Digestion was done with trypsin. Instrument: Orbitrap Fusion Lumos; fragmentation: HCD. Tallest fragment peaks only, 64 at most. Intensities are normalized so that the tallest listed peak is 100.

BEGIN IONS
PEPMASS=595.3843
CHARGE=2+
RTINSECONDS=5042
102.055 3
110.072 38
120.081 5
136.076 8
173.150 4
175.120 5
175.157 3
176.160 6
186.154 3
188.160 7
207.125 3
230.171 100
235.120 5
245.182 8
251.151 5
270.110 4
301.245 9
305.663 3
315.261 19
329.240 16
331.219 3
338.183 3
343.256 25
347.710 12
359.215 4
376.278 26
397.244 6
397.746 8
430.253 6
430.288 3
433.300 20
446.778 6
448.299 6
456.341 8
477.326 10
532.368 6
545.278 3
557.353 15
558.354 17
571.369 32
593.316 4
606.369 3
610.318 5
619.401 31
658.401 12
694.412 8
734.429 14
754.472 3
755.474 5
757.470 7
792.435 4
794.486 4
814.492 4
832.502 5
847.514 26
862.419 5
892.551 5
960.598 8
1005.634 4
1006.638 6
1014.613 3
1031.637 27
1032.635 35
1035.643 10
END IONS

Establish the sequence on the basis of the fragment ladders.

The precursor has m/z 595.3843 and charge 2+, which gives a neutral mass of 1188.754 Da.

y ladder, starting at 19.018 for water plus a proton, read from the C-terminus:
y1 376.278: +357.260 = K(+229.16)
y2 433.300: +57.022 = G
y3 532.368: +99.068 = V
y4 619.401: +87.033 = S
y5 734.429: +115.028 = D
y6 847.514: +113.085 = L/I
Spacing between the final y ion and MH+: 342.25 = L/I with the terminal +229.16

Reading from the N-terminal end, the b series starts at a proton (1.007):
b1 343.256: +342.249 = L/I with the terminal +229.16
b2 456.341: +113.085 = L/I
b3 571.369: +115.028 = D
b4 658.401: +87.032 = S
b5 757.470: +99.069 = V
b6 814.492: +57.022 = G
(MH+ - H2O) less the final b ion: 357.26 = K(+229.16)

The peptide in the match is [TMT6plex]-ILDSVGK[TMT6plex], at 1188.748 Da by calculation. Caveat: nothing in these steps tells L from I.

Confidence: confident, 99%
Identified fragments:
| m/z | ion |
|---|---|
| 230.171 | intact tag |
| 315.261 | a1 |
| 343.256 | b1 |
| 376.278 | y1 |
| 433.300 | y2 |
| 456.341 | b2 |
| 532.368 | y3 |
| 571.369 | b3 |
| 619.401 | y4 |
| 658.401 | b4 |
| 734.429 | y5 |
| 757.470 | b5 |
| 814.492 | b6 |
| 847.514 | y6 |